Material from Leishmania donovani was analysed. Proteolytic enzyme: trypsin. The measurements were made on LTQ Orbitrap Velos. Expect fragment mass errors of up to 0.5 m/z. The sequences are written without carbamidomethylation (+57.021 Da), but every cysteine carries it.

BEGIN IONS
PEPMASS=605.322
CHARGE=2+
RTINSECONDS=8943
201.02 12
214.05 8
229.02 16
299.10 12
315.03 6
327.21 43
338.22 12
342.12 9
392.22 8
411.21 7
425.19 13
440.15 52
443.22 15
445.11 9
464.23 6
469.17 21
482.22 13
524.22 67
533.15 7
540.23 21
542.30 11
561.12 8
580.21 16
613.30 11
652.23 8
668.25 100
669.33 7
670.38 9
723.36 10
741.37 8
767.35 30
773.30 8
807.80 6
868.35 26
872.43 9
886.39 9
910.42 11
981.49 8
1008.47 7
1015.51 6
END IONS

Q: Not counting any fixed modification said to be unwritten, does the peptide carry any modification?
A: No modification to report.

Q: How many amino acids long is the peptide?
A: Residue count: 11.

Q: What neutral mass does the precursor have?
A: 1208.629 Da = 2 × (m/z − 1.00728).

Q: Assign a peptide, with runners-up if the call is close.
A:
1) DILTVAGAMYR [confident]

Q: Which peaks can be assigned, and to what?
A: 338.22 is y2, 469.17 is y3, 540.23 is y4, 299.10 is y5++, 668.25 is y6, 767.35 is y7, 868.35 is y8, 981.49 is y9, 229.02 is b2, 342.12 is b3, 443.22 is b4, 542.30 is b5, 613.30 is b6, 670.38 is b7, 741.37 is b8, 872.43 is b9, 580.21 is y5-NH3, 482.22 is y9-H2O++, 425.19 is b4-H2O, 524.22 is b5-H2O, 723.36 is b8-H2O, 201.02 is a2, 669.33 is y6 isotope

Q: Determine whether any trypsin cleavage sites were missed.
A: None present.